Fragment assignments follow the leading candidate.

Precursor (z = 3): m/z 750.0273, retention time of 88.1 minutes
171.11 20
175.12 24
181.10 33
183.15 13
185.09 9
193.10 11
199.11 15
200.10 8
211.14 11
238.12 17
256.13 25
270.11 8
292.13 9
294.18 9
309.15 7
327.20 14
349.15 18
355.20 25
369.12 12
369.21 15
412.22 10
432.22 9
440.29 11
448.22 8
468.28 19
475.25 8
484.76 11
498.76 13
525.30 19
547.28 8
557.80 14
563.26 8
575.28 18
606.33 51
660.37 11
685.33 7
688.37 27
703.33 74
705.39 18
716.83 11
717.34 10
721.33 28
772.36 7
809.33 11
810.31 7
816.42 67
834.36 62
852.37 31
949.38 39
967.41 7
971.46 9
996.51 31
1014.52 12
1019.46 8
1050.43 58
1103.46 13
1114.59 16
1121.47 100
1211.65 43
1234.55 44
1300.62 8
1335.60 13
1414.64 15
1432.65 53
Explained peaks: no assignments
Suggested sequence: no peptide assigned
Observed mass: 2247.060 Da

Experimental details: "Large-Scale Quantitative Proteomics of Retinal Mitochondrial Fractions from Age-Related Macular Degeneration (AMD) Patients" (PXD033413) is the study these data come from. The material is from Homo sapiens. Recorded for this sample: material: retinal pigment epithelium, organelle-enriched fraction; clinical group: early AMD (Minnesota Grading System stage 2). Protease: trypsin. The peptides were measured on Orbitrap Fusion Lumos.